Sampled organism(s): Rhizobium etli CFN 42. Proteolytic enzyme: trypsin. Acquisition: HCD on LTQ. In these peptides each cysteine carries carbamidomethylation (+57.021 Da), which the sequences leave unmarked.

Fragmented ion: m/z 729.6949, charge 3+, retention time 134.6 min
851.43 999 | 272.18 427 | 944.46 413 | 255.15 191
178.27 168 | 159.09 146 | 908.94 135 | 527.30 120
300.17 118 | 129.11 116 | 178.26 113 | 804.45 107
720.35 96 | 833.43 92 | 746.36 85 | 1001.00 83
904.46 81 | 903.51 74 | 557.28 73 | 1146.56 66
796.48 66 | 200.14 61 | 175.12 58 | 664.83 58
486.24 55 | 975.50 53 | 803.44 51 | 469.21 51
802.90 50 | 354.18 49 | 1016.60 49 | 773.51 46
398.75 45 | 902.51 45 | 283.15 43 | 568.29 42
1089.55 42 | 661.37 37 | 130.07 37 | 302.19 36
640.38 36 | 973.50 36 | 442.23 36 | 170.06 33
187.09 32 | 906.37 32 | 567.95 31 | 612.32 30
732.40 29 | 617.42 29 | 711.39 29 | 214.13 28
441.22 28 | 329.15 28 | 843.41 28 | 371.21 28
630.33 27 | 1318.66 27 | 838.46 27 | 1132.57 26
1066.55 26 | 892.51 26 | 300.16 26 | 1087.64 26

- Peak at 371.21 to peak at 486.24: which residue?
  The gap is 115.03, which matches aspartate (D), residue mass 115.03.

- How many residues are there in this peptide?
  Its length is 19 residues.

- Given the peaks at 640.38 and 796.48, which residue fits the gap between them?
  The gap equals 156.10 and corresponds to arginine (R), which has a residue mass of 156.10.

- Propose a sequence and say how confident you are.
  WLADPLYCDAADRPSALPR, 99%

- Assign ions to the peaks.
  175.12 y1, 272.18 y2, 640.38 y6, 796.48 y7, 398.75 y7++, 527.30 y10++, 664.83 y12++, 746.36 y13++, 802.90 y14++, 851.43 y15++, 908.94 y16++, 944.46 y17++, 1001.00 y18++, 300.17 b2, 371.21 b3, 486.24 b4, 255.15 y2-NH3, 300.16 internal LAD, 159.09 W immonium

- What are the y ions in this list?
  y1, y2, y6, y7, y10, y12, y13, y14, y15, y16, y17 and y18.

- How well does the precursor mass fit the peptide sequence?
  The calculated value is m/z 729.6932, and the resulting error is +2.3 ppm.

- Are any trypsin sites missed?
  No site was missed.